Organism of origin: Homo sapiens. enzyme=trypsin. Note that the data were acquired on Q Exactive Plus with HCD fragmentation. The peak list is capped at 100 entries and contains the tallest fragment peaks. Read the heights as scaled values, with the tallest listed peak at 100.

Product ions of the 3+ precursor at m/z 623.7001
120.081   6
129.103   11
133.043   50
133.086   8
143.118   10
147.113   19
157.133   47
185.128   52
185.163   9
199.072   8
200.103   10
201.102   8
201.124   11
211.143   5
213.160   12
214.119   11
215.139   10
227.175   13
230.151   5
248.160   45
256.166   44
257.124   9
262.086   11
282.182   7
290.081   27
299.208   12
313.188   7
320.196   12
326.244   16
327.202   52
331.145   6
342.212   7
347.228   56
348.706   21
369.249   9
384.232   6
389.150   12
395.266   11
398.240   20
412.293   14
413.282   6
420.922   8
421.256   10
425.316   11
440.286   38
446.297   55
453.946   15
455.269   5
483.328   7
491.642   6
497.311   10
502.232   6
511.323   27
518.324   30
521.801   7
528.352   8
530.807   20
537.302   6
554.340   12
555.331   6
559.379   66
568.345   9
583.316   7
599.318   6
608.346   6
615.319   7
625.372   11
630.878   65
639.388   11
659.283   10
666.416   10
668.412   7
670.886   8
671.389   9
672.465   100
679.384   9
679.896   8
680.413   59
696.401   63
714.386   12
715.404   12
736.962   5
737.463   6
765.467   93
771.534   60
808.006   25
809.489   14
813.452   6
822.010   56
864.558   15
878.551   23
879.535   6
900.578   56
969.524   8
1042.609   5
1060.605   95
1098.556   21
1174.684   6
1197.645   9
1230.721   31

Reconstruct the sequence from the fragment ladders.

A neutral mass of 1868.078 Da follows from the precursor at m/z 623.7001 with charge 3+.

y series read C-terminus first; origin at water plus a proton (19.018):
y1 147.113: +128.095 = K
y2 248.160: +101.047 = T
y3 347.228: +99.068 = V
y4 446.297: +99.069 = V
y5 559.379: +113.082 = L/I
y6 672.465: +113.086 = L/I
y7 771.534: +99.069 = V
y8 900.578: +129.044 = E
y9 1060.605: +160.027 = C(+57.02)
y11 1230.721: +170.116 = maybe A + V, or G + L/I; order not shown
Difference between MH+ and the last y ion: 638.36 = residues not identified by this step

Start at 1.007 (a proton) and follow the b series from the N-terminus:
b2 185.128: +184.121 = maybe A + L/I; order not shown
b3 256.166: +71.038 = A
b4 327.202: +71.036 = A
b5 440.286: +113.084 = L/I
b6 511.323: +71.037 = A
b7 639.388: +128.065 = Q
b8 696.401: +57.013 = G
b9 809.489: +113.088 = L/I
b10 969.524: +160.035 = C(+57.02)
b11 1098.556: +129.032 = E

Result: [184.121 Da]AALAQGLC(+57.02)EVLLVVTK, incomplete where a mass is shown. Leu and Ile weigh the same, so both are written L.

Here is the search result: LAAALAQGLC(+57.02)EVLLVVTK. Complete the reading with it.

The gap of 184.121 is LA, calculated 184.121.
Whole peptide: calculated 1868.081 Da, measured 1868.078.

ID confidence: firm, 99%
Fragment matches: 147.113 y1, 248.160 y2, 347.228 y3, 446.297 y4, 559.379 y5, 672.465 y6, 771.534 y7, 900.578 y8, 1060.605 y9, 530.807 y9++, 1230.721 y11, 715.404 y13++, 185.128 b2, 256.166 b3, 327.202 b4, 440.286 b5, 511.323 b6, 639.388 b7, 696.401 b8, 809.489 b9, 969.524 b10, 1098.556 b11, 129.103 y1-H2O, 230.151 y2-H2O, 215.139 y4-NH3++, 521.801 y9-H2O++, 670.886 y12-H2O++, 679.384 b8-NH3, 157.133 a2, 299.208 a4, 412.293 a5, 483.328 a6, 668.412 a8, 185.163 internal-VL-CO, 200.103 internal-AQ, 201.124 internal-VT, 213.160 internal-VL, 214.119 internal-AAA, 227.175 internal-LL, 257.124 internal-AQG, 262.086 internal-C(+57.02)E-CO, 290.081 internal-C(+57.02)E, 313.188 internal-LAQ, 326.244 internal-VLL, 331.145 internal-GLC(+57.02), 389.150 internal-C(+57.02)EV, 502.232 internal-LC(+57.02)EV, 133.043 Imm-C(cam), 671.389 y12-H2O++ isotope